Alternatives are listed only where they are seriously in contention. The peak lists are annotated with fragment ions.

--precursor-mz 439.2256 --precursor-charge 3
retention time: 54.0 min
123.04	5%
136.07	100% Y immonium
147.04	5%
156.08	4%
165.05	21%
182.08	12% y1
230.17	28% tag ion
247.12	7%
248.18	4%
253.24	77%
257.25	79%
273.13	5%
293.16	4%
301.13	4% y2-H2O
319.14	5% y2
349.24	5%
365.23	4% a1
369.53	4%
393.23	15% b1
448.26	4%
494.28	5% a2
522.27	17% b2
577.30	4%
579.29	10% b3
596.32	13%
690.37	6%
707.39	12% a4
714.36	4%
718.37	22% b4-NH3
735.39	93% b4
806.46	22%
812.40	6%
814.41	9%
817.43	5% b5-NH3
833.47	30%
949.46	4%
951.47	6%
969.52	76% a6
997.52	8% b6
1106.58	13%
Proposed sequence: (+229.16)-YEGRVYHY (99%)
Formula: C59[13C]4H87N14[15N]O16 | Calculated mass: 1314.6560 Da | Error: -0.8 ppm | Cleavages seen: 6 of 7 | Observed mass: 1314.655 Da | Peptide ends: one end was not made by the enzyme | Order not fixed by the main ion series: V5-Y6

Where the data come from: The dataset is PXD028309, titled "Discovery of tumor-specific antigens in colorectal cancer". Species sampled: Homo sapiens. Experimental condition: material: cells; strain: RKO; clinical group: colorectal carcinoma; extract: MHC class I immunoprecipitation (W6/32); tmt channels: four technical replicates of one cell line (126-129). Peptides were produced with trypsin as the protease. Run on Orbitrap Exploris 480.